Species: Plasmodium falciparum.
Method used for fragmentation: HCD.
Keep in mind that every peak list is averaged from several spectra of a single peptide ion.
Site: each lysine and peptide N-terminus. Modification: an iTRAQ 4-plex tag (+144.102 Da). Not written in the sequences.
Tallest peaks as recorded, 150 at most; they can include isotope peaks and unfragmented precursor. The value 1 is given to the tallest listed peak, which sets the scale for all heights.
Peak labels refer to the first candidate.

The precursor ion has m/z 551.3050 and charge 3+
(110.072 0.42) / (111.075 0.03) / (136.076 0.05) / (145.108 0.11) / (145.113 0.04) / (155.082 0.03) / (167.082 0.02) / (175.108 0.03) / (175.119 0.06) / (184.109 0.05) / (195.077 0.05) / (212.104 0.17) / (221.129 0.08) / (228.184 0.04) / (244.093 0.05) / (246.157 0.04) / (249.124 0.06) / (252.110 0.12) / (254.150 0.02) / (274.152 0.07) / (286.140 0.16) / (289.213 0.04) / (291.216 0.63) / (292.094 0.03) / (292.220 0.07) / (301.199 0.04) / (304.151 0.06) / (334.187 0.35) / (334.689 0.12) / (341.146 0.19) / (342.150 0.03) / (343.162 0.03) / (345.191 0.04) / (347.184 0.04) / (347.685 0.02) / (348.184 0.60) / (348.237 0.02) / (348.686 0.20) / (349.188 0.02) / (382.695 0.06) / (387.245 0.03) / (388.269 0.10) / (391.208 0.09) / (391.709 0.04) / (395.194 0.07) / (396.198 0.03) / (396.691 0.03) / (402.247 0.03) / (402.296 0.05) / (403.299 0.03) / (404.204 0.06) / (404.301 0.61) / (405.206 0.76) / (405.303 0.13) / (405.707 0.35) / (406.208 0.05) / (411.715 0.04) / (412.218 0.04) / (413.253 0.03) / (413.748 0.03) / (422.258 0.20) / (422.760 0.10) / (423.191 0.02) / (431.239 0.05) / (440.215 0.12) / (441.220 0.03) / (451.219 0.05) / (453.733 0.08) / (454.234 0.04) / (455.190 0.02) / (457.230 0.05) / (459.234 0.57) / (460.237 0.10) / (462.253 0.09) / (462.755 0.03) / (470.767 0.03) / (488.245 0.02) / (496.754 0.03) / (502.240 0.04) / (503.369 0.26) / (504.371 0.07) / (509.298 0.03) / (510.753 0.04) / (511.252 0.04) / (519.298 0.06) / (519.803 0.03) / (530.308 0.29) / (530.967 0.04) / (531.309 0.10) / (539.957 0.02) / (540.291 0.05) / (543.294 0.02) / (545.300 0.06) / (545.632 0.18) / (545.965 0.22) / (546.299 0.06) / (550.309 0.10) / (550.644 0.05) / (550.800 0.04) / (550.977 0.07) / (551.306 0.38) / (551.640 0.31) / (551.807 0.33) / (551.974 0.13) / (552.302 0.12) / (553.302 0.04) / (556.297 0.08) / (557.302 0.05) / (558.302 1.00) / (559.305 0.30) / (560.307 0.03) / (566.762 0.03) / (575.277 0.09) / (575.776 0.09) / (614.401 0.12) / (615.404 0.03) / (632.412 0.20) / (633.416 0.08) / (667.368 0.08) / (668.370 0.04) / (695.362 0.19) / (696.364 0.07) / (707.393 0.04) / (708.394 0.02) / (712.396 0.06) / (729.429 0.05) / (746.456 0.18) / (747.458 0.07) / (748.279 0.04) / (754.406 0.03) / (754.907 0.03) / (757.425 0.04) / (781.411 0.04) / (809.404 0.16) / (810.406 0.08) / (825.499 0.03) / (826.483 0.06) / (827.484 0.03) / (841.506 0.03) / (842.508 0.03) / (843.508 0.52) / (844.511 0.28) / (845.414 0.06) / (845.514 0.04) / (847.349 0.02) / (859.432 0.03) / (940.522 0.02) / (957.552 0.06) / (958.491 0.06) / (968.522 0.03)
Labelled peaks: y1 +K (291.216); y2 +I (404.301); y3 +V (503.369); y4 +E (632.412); y5 +N (746.456); y6 +P (843.508); y6 2+ (422.258); y7 +N (957.552); b1 +E (274.152); b2 +A (345.191); b3 +N (459.234); b4 +V (558.302); b5 +H (695.362); b5 2+ (348.184); b6 +N (809.404); b6 2+ (405.206); b7 2+ +P (453.733); b8 2+ +N (510.753); b9 2+ +E (575.277); y4-H2O (614.401); y5-NH3 (729.429); y6-H2O (825.499); y6-NH3 (826.483); y6-H2O 2+ (413.253); y6-NH3 2+ (413.748); y7-NH3 (940.522); y7-NH3 2+ (470.767); b4-H2O (540.291); b6-NH3 2+ (396.691); b8-NH3 2+ (502.240); b9-NH3 2+ (566.762); a1 (246.157); a3 (431.239); a4 (530.308); a5 (667.368); a6 (781.411); precursor-H2O 3+ (545.300); precursor-NH3 3+ (545.632); precursor 3+ (551.306); internal NP-CO (184.109); internal NP (212.104); internal NE (244.093); internal HN (252.110); internal PNE (341.146); internal NEV (343.162); internal PNEV (440.215); internal NPNE (455.190); internal PNEVI (553.302); immonium H (110.072); intact tag (145.108); immonium H iso1 (111.075); y1 iso1 (292.220); internal PNE iso1 (342.150); b5 2+ iso1 (348.686); b5 2+ iso2 (349.188); y2 iso1 (405.303); b6 2+ iso1 (405.707); b6 2+ iso2 (406.208); y6 2+ iso1 (422.760); internal PNEV iso1 (441.220); b7 2+ iso1 (454.234); b3 iso1 (460.237); y3 iso1 (504.371); b8 2+ iso1 (511.252); a4 iso1 (531.309); precursor-NH3 3+ iso1 (545.965); precursor-NH3 3+ iso2 (546.299); precursor 3+ iso1 (551.640); precursor 3+ iso2 (551.974); precursor 3+ iso3 (552.302); b4 iso1 (559.305); b4 iso2 (560.307); b9 2+ iso1 (575.776); y4-H2O iso1 (615.404); y4 iso1 (633.416); a5 iso1 (668.370); b5 iso1 (696.364); y5 iso1 (747.458); b6 iso1 (810.406); y6-NH3 iso1 (827.484); y6 iso1 (844.511); y6 iso2 (845.514)
ID: EANVHNPNEVIK
Probability correct: 0.99
PTMs: only the fixed ones; Molecular formula: C66[13C]6H118N20[15N]2O22; Matched intensity: 77%; Bonds covered: 11 of 11